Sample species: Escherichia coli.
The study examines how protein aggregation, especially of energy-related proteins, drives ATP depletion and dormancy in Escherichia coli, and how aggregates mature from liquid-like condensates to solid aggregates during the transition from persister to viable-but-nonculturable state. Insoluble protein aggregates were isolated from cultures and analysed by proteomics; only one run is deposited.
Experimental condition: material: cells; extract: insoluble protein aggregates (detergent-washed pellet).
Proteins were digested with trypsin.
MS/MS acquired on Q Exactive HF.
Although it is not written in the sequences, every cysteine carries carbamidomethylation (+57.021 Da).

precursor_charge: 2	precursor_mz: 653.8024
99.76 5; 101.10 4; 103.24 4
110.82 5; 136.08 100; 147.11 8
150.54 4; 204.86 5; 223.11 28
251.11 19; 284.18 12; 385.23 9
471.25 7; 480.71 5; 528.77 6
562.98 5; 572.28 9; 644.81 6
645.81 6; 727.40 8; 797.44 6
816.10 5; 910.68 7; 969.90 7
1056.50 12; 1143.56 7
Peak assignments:
ion	m/z
immonium Y	136.08
a2	223.11
b2	251.11
y2	284.18
y10	1056.50
y3	385.23
y11 2+	572.28
y1	147.11
y11	1143.56
y9 2+	471.25
precursor-H2O 2+	644.81
y10 2+	528.77
y7	797.44
Peptide candidates: {"YSDGSANNLTHK": "99%"}
Modified residues: none
Calculated monoisotopic mass: 1305.5949 Da
Mass error: -3.6 ppm
Explained intensity: 76%
Bond coverage: 7 of 11
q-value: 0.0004
Protein match: Ribonucleoside-diphosphate reductase 1 subunit alpha (nrdA, P00452)
Species: Escherichia coli
Observed mass: 1305.590 Da